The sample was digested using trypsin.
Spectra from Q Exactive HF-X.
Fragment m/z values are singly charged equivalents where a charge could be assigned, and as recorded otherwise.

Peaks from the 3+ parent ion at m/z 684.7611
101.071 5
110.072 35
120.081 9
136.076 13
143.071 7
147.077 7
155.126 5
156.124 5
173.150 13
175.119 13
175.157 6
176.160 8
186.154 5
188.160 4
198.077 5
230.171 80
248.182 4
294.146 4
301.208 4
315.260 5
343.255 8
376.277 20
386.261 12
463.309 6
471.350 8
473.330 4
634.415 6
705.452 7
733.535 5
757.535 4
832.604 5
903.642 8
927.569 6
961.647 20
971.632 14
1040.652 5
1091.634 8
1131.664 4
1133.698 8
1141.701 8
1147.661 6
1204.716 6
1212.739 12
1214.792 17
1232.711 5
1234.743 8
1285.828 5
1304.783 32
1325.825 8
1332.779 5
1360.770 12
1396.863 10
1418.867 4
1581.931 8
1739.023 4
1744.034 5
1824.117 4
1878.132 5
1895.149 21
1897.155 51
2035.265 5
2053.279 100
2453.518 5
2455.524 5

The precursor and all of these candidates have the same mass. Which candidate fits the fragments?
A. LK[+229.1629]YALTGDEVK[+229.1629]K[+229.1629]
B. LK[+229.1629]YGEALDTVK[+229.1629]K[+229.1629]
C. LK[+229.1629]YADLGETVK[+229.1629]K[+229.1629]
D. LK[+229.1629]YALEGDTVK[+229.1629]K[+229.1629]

Option A.

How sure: 0.99
Peak labels:
136.08 immonium Y
230.17 cleaved tag
376.28 y(1)
471.35 b(2)
634.42 b(3)
705.45 b(4)
733.54 y(2)
832.60 y(3)
961.65 y(4)
1091.63 b(8)
1133.70 y(6)
1234.74 y(7)
1418.87 y(9)
1581.93 y(10)